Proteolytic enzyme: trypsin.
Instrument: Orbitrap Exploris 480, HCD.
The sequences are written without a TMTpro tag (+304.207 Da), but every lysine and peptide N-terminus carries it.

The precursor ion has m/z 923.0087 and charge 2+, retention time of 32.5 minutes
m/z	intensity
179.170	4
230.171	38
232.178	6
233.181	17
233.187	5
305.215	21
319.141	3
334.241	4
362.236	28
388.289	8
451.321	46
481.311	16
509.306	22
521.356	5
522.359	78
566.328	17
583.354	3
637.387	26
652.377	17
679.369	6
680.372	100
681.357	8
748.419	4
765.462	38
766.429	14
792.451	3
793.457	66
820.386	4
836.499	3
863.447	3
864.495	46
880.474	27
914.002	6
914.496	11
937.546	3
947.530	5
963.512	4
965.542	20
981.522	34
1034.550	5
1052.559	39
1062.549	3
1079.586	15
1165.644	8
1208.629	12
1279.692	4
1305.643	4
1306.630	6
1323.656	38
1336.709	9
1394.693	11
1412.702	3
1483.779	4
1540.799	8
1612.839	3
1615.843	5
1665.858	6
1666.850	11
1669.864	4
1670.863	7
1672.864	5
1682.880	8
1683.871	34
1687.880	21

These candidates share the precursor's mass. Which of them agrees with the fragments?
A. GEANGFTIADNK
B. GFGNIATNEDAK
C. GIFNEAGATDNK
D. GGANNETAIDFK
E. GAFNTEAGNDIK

Answer: B, GFGNIATNEDAK. Tally of matched b and y ions: 6 for A, 22 for B, 4 for C, 4 for D and 4 for E.

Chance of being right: 0.99
Fragment ions: {"intact tag": 305.215, "FGN internal": 319.141, "a1+": 334.241, "b1+": 362.236, "y1+": 451.321, "a2+": 481.311, "b2+": 509.306, "y2+": 522.359, "b3+": 566.328, "y3+": 637.387, "a4+": 652.377, "b4+": 680.372, "y4-H2O+": 748.419, "a5+": 765.462, "y4+": 766.429, "b5+": 793.457, "a6+": 836.499, "y5-NH3+": 863.447, "b6+": 864.495, "y5+": 880.474, "precursor-H2O++": 914.002, "precursor-NH3++": 914.496, "a7+": 937.546, "b7-H2O+": 947.530, "y6-H2O+": 963.512, "b7+": 965.542, "y6+": 981.522, "y7-H2O+": 1034.550, "y7+": 1052.559, "b8-NH3+": 1062.549, "b8+": 1079.586, "y8+": 1165.644, "b9+": 1208.629, "y9+": 1279.692, "b10-H2O+": 1305.643, "b10-NH3+": 1306.630, "b10+": 1323.656, "y10+": 1336.709, "b11+": 1394.693, "y11+": 1483.779}